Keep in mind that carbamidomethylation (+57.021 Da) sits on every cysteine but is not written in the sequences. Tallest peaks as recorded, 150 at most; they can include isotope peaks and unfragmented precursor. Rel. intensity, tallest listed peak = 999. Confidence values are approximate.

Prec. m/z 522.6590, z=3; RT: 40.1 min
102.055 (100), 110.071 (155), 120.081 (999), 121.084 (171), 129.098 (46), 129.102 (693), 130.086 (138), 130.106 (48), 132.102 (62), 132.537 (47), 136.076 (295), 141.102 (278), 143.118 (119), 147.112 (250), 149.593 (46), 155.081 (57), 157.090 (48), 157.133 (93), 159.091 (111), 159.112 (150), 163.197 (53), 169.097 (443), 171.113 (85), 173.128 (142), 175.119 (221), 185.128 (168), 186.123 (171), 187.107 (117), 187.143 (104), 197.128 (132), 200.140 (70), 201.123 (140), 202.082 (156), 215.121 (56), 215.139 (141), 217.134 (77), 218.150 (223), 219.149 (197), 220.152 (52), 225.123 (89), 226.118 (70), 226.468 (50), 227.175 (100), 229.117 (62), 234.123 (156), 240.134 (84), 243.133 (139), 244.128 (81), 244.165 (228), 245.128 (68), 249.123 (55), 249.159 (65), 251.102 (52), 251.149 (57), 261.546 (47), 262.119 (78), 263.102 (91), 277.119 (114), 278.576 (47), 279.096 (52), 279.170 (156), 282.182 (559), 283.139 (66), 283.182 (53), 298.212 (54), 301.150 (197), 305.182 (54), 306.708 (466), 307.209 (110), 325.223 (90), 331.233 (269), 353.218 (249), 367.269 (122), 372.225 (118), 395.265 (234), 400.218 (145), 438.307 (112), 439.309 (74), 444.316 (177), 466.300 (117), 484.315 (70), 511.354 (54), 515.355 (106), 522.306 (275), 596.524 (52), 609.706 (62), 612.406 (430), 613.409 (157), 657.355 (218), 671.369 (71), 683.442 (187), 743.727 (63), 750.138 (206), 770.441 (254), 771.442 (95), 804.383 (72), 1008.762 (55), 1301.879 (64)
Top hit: VSNVKEIIAPALLAK - 0.99
Modifications: none | Chemical formula: C72H128N18O20 | Matched intensity: 47% | Cleavages seen: 12 of 14 | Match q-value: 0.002 | Observed mass: 1564.955 Da | Peptide ends: one end was not made by the enzyme | Residues whose order the peaks leave open: V1-S2, K5-E6
Ions assigned: y1 (147.112) | y2 (218.150) | y3 (331.233) | y4 (444.316) | y5 (515.355) | y6 (612.406) | y6^2+ (306.708) | y7 (683.442) | b2 (187.107) | b3 (301.150) | b4 (400.218) | b6 (657.355) | b7 (770.441) | y1-H2O (129.102) | y1-NH3 (130.086) | y2-H2O (200.140) | y2-NH3 (201.123) | b2-H2O (169.097) | b3-H2O (283.139) | a2 (159.112) | a4 (372.225) | internal-APA (240.134) | internal-IAP (282.182) | internal-IIA (298.212) | internal-IAPA (353.218) | internal-IIAP (395.265) | internal-PALLA (466.300) | internal-KEII (484.315) | imm. E (102.055) | y1-H2O isotope (130.106) | internal-IAP isotope (283.182) | y6^2+ isotope (307.209) | y6 isotope (613.409) | b7 isotope (771.442)

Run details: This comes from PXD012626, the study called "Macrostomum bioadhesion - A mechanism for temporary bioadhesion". Taxon: Macrostomum lignano. Digest: trypsin. Run on Q Exactive, fragmented with HCD.